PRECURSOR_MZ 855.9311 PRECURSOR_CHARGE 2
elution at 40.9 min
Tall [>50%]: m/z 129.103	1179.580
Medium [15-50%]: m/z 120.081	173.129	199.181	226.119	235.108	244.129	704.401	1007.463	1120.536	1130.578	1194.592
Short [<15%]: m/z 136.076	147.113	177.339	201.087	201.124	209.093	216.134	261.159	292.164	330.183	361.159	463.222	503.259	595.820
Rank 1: FSIDKINFNENQNK (high)
Formula: C75H115N21O25
Monoisotopic mass: 1709.8373 Da
Explained intensity: 50%
Protein: DNA2/NAM7 helicase helicase domain-containing protein (DDB_G0290969, Q54FC2)
Taxon: Dictyostelium discoideum
Peak assignments:
- y1, 147.113
- y2, 261.159
- y4, 503.259
- y8, 1007.463
- y9, 1120.536
- b2, 235.108
- b4, 463.222
- b6, 704.401
- y1-H2O, 129.103
- y2-NH3, 244.129
- b3-H2O, 330.183
- imm. F, 120.081

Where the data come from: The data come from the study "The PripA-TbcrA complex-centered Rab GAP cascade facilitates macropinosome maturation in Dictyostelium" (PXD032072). The sample analysed here came from Dictyostelium discoideum. The study identifies the PripA-TbcrA complex acting as a Rab GAP cascade during macropinosome maturation in Dictyostelium. Proteins bound to PripA-GFP were pulled down with anti-GFP beads, separated by SDS-PAGE, and each lane was cut into three slices for LC-MS/MS. Digested with trypsin. These are HCD spectra acquired on Q Exactive.